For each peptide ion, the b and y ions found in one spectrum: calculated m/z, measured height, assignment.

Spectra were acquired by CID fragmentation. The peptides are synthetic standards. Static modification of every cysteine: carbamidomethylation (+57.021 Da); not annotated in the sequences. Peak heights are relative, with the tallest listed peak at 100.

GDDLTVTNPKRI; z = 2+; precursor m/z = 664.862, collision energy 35
288.0826,24(b3) 288.2030,24(y2) 364.7243,4(y6++) 401.1667,5(b4) 414.2585,7(y7++) 416.2980,3(y3)
464.7823,24(y8++) 502.2144,13(b5) 513.3508,66(y4) 521.2642,50(b10++) 521.3244,50(y9++) 578.8379,65(y10++)
599.3148,34(b11++) 601.2828,7(b6) 627.3937,39(y5) 636.3513,3(y11++) 702.3304,3(b7) 728.4413,100(y6)
816.3734,4(b8) 827.5098,54(y7) 913.4261,1(b9) 928.5574,49(y8) 1041.5211,4(b10) 1041.6415,4(y9)
1156.6685,1(y10) 1197.6222,1(b11)

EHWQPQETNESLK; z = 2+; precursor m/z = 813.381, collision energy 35
260.1969,1(y2) 267.1088,7(b2) 347.2289,3(y3) 410.7060,1(y7++) 453.1881,10(b3) 468.2039,1(b7++)
476.2715,1(y4) 523.2617,2(y9++) 581.2466,14(b4) 587.2910,1(y10++) 590.3144,3(y5) 640.2706,1(b10++)
678.2994,1(b5) 680.3306,4(y11++) 683.7866,1(b11++) 691.3621,7(y6) 740.3286,1(b12++) 748.8600,9(y12++)
806.3580,2(b6) 820.4047,2(y7) 935.4006,3(b7) 948.4633,2(y8) 1036.4482,1(b8) 1045.5160,100(y9)
1150.4912,1(b9) 1173.5746,12(y10) 1279.5338,3(b10) 1359.6539,20(y11) 1366.5658,1(b11) 1479.6499,3(b12)
1496.7129,1(y12)

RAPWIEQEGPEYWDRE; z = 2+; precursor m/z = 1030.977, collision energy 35
304.1616,19(y2) 325.1983,1(b3) 419.1885,4(y3) 511.2776,4(b4) 526.2276,2(y8++) 534.2671,1(b9++)
582.7935,1(b10++) 605.2678,6(y4) 624.3616,14(b5) 647.3148,3(b11++) 719.2995,2(y11++) 728.8464,1(b12++)
753.4042,54(b6) 768.3311,55(y5) 821.8860,5(b13++) 868.8812,40(y13++) 879.3995,5(b14++) 881.4628,17(b7)
897.3737,6(y6) 917.4076,6(y14++) 952.9261,3(y15++) 957.4501,64(b15++) 994.4265,30(y7) 1010.5054,100(b8)
1051.4480,98(y8) 1067.5269,14(b9) 1164.5796,6(b10) 1180.4906,12(y9) 1293.6222,68(b11) 1308.5491,32(y10)
1437.5917,10(y11) 1456.6855,19(b12) 1550.6758,8(y12) 1642.7649,8(b13) 1736.7551,1(y13) 1757.7919,83(b14)
1833.8079,27(y14) 1904.8450,10(y15)

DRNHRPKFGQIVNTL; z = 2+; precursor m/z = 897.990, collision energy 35
272.1353,1(b2) 347.1925,1(y3) 386.1783,2(b3) 446.2609,1(y4) 510.2979,1(y9++) 523.2372,3(b4)
526.2808,1(b8++) 554.7916,2(b9++) 559.3450,1(y5) 675.3629,2(b11++) 679.3383,5(b5) 687.4036,1(y6)
705.4042,1(y12++) 744.4250,2(y7) 762.4257,2(y13++) 776.3911,2(b6) 832.4424,42(b14++) 840.4763,100(y14++)
891.4935,1(y8) 904.4860,1(b7) 1019.5884,1(y9) 1051.5544,1(b8) 1108.5759,1(b9) 1116.6411,12(y10)
1236.6345,1(b10) 1272.7423,3(y11) 1349.7185,1(b11) 1409.8011,4(y12) 1448.7870,1(b12) 1523.8441,3(y13)
1663.8776,1(b14)

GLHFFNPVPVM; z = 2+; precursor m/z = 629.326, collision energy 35
249.1267,3(y2) 308.1717,1(b3) 346.1795,72(y3) 407.2057,4(b7++) 445.2479,1(y4) 455.2401,2(b4)
456.7400,4(b8++) 505.2664,5(b9++) 542.3007,6(y5) 544.2733,3(y9++) 554.8005,26(b10++) 602.3085,7(b5)
656.3436,2(y6) 716.3515,5(b6) 803.4120,1(y7) 813.4042,1(b7) 912.4727,100(b8) 950.4804,1(y8)
1108.5939,1(b10)

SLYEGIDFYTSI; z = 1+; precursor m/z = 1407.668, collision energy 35
483.2449,1(y4) 493.2293,2(b4) 550.2507,1(b5) 630.3134,3(y5) 663.3348,16(b6) 745.3403,9(y6)
778.3618,30(b7) 858.4244,7(y7) 915.4458,14(y8) 925.4302,57(b8) 1044.4884,24(y9) 1088.4935,100(b9)
1189.5411,83(b10) 1207.5518,29(y10) 1276.5732,49(b11)